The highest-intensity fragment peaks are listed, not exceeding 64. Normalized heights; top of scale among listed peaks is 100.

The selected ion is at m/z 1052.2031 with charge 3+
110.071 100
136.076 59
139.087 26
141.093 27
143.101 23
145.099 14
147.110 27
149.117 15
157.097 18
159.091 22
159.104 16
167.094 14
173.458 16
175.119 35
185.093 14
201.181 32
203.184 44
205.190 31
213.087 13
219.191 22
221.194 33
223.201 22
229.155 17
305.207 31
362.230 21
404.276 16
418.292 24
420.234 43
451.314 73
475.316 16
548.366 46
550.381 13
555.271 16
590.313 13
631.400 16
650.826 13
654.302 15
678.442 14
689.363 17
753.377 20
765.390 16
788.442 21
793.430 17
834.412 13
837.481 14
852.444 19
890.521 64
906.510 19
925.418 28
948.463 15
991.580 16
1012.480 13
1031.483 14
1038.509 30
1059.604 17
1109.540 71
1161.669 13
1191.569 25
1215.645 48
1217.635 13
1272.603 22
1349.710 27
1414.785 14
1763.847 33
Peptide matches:
  (itraq8)-TTEEC(cam)LAYFGVSETTGLTPDQVK(itraq8) - 0.99
Calculated mass: 3153.6001 Da
Error: -4.0 ppm
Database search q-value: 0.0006
Precursor neutral mass: 3153.587 Da
Ion assignments: y1 at 451.314 | y2 at 550.381 | y3 at 678.442 | y5 at 890.521 | y6 at 991.580 | y8 at 1161.669 | b4 at 765.390 | b5 at 925.418 | b6 at 1038.509 | b7 at 1109.540 | b8 at 1272.603 | imm(Y) at 136.076

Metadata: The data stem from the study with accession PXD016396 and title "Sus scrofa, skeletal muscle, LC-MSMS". Species of origin: Sus scrofa domesticus. Recorded for this sample: run type: fraction series; strain: Duroc x Landrace x Large White crossbred; material: longissimus dorsi skeletal muscle; multiplexed diets: control (1.31% lysine), lysine deficiency (0.83% lysine), lysine rescue, pooled reference; fraction: 14. Protein digestion was performed with trypsin. Precursors were fragmented using HCD; instrument: Orbitrap Fusion.